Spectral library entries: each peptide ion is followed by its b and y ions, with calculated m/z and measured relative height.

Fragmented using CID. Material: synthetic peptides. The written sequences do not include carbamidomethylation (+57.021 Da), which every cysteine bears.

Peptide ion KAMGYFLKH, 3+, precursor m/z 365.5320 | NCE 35
-----
156.077[22] y1
199.132[4] y3^2
272.666[16] y4^2
284.172[5] y2
354.197[11] y5^2
382.708[7] y6^2
388.201[3] b4
397.256[17] y3
448.228[23] y7^2
483.747[100] y8^2
544.324[10] y4
551.265[7] b5
698.333[2] b6
764.409[6] y6
811.417[2] b7
-----

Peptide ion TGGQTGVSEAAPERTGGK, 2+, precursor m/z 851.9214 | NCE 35
-----
344.156[4] b4
362.203[3] y4
445.204[2] b5
502.226[1] b6
518.305[9] y5
601.294[6] b7
629.823[3] y13^2
647.347[1] y6
671.323[2] b14^2
680.347[11] y14^2
688.326[2] b8
744.400[100] y7
772.887[18] y16^2
778.869[2] b17^2
801.398[4] y17^2
815.437[32] y8
817.369[4] b9
886.474[31] y9
888.406[4] b10
959.443[11] b11
1015.517[14] y10
1102.549[61] y11
1185.538[3] b13
1201.617[7] y12
1258.639[22] y13
1341.639[5] b14
1359.686[10] y14
1442.687[3] b15
1499.708[1] b16
1556.730[1] b17
-----

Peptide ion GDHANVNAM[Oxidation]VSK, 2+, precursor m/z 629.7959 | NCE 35
-----
234.145[8] y2
310.115[20] b3
333.213[5] y3
381.152[26] b4
463.693[2] b9^2
480.249[7] y4
495.195[14] b5
513.227[2] b10^2
543.772[100] y10^2
551.286[8] y5
556.743[15] b11^2
594.263[27] b6
601.285[10] y11^2
665.329[35] y6
708.306[5] b7
764.397[18] y7
779.343[4] b8
878.440[58] y8
926.378[8] b9
949.477[38] y9
1025.447[12] b10
1112.479[5] b11
-----

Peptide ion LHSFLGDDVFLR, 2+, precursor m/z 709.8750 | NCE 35
-----
251.150[41] b2
338.182[10] b3
382.701[3] y6^2
435.271[6] y3
467.753[6] y8^2
485.251[6] b4
534.340[17] y4
598.335[26] b5
649.367[14] y5
653.333[38] y11^2
655.356[4] b6
764.394[7] y6
770.383[6] b7
821.415[59] y7
885.410[9] b8
934.499[26] y8
984.479[4] b9
1081.568[43] y9
1131.547[3] b10
1168.600[100] y10
1244.631[3] b11
-----

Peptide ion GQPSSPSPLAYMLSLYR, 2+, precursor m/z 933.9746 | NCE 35
-----
457.204[2] b5
538.298[2] y4
651.382[1] y5
705.876[1] y12^2
749.392[2] y13^2
782.423[2] y6
841.435[100] y15^2
945.486[2] y7
1016.523[1] y8
1226.660[3] y10
1329.651[1] b13
1410.745[14] y12
1497.777[2] y13
1681.862[2] y15
-----

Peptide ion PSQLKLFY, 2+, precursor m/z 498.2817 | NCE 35
-----
182.081[52] y1
185.092[28] b2
277.668[1] b5^2
313.151[31] b3
329.150[71] y2
334.211[4] b6^2
342.210[9] y5^2
406.239[7] y6^2
407.745[83] b7^2
426.235[99] b4
442.234[12] y3
449.755[4] y7^2
554.330[39] b5
570.329[47] y4
667.414[53] b6
683.413[62] y5
811.471[65] y6
814.482[100] b7
898.503[63] y7
-----

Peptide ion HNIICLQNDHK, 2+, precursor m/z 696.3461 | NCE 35
-----
252.109[27] b2
284.172[30] y2
319.658[1] b5^2
321.154[1] y5^2
365.193[20] b3
399.199[3] y3
478.277[21] b4
497.250[2] b8^2
513.242[11] y4
514.253[8] y8^2
554.764[2] b9^2
570.795[2] y9^2
623.293[30] b10^2
627.817[56] y10^2
638.308[11] b5
641.300[9] y5
751.392[15] b6
754.384[11] y6
879.451[14] b7
914.415[46] y7
993.493[8] b8
1027.499[57] y8
1108.520[100] b9
1140.583[52] y9
1245.579[7] b10
1254.626[16] y10
-----

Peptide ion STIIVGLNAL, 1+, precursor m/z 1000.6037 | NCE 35
-----
415.255[2] b4
487.287[4] y5
514.324[7] b5
571.345[5] b6
586.356[13] y6
684.429[16] b7
699.440[9] y7
798.472[16] b8
812.524[2] y8
869.509[100] b9
-----